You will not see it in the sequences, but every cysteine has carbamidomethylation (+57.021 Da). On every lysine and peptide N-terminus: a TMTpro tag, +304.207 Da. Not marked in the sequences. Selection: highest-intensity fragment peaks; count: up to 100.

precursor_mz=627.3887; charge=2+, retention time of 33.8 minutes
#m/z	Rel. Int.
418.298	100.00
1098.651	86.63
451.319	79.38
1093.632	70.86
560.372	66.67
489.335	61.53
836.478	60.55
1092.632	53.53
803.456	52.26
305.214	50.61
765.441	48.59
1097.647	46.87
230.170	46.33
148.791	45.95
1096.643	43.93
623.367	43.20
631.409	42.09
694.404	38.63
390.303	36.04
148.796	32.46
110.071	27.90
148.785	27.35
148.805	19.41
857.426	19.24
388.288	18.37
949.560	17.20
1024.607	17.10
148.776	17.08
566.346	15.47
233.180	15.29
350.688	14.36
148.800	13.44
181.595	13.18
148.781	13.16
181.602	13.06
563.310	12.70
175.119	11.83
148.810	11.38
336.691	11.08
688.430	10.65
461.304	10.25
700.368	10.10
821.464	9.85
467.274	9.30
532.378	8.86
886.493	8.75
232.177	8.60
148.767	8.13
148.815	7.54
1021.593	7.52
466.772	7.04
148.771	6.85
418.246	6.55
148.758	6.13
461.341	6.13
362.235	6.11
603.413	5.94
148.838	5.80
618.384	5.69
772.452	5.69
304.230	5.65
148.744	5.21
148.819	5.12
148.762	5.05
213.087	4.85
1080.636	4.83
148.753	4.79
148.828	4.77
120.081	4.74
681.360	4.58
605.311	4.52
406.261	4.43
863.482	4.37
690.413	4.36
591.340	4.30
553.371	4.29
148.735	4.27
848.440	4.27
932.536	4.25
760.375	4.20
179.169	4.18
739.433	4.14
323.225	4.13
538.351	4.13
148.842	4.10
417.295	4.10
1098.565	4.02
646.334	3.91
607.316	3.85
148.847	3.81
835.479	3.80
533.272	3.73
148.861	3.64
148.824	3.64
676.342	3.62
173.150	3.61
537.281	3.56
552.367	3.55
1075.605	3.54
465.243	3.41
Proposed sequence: LAAAGDK, very strong, 99%
Modifications: only the fixed ones | Elemental formula: C43[13C]14H98N10[15N]4O16 | Monoisotopic mass: 1252.7636 Da | Error: -0.6 ppm | Share of listed intensity explained: 42% | Bonds covered: 6 of 6 | Taxon: Mus musculus | Order not fixed by the main ion series: none
Fragment ions: b1 418.298, y1 451.319, b3 560.372, b2 489.335, y6 836.478, b6 803.456, tag ion 305.214, y5 765.441, y3 623.367, b4 631.409, y4 694.404, a1 390.303, y2 566.346, b5 688.430, a3 532.378, a2 461.341, a4 603.413, parent-H2O 2+ 618.384

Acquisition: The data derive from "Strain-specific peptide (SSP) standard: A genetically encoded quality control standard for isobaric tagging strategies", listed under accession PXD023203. The analysed material came from Mus musculus. The protease used was trypsin. The mass spectrometer used was Orbitrap Eclipse, with HCD as the fragmentation method.